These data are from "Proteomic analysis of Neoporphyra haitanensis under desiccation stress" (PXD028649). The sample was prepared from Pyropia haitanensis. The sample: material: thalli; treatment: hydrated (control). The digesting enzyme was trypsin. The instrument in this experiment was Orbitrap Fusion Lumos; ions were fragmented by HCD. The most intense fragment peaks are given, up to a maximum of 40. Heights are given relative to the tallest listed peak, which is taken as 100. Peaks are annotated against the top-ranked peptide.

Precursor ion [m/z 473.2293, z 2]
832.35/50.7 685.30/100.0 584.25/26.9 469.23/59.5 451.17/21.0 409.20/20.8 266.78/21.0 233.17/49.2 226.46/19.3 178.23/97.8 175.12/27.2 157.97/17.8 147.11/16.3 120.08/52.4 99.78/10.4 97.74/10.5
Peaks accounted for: y1 +R 175.12 | y3 +YM 469.23 | y4 +D 584.25 | y5 +T 685.30 | y6 +F 832.35 | a2 233.17 | imm. F 120.08
Proposed peptide: IFTDYMR
Chance of being right: 99%
Other contenders: none
Theoretical neutral mass: 944.4426 Da; Precursor error: +1.5 ppm; Matched intensity: 61%; Protein match: Uncharacterized protein (I4F81_011448, A0ACC3CFC2); Specificity: one end was not made by the enzyme; Order taken from the database: Y5-M6